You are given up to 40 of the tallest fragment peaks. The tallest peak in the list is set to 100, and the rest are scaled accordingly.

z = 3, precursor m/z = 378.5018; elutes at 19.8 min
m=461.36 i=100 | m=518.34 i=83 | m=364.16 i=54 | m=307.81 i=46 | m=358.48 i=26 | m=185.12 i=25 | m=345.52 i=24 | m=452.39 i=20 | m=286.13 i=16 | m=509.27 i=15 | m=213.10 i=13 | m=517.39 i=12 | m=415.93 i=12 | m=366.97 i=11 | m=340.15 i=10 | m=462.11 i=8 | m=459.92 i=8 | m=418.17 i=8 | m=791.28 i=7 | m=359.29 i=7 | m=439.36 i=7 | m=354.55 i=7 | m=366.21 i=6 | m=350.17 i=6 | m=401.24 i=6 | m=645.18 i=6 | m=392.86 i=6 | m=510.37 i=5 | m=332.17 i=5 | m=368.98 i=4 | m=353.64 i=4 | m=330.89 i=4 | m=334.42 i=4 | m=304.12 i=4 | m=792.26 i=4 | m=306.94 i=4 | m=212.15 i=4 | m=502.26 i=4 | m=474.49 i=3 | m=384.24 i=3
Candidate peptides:
1. VIHELANER, carrying an iron(III) ion in place of three protons (+52.911 Da) at an undetermined site, 90%
Precursor neutral mass: 1132.484 Da
Identified fragments: 185.12 (a2), 213.10 (b2), 286.13 (y2-H2O), 304.12 (y2), 307.81 (y7^3), 332.17 (b3-H2O), 345.52 (y8^3), 350.17 (b3), 358.48 (b6^2), 392.86 (y6^2), 415.93 (b7^2), 418.17 (y3), 452.39 (y7-H2O^2), 461.36 (y7^2), 645.18 (b5)

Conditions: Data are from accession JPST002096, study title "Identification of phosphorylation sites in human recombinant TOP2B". Species of origin: Homo sapiens. Digest: trypsin. The peptide ions were fragmented by CID. Fragment tolerance: 0.5 m/z.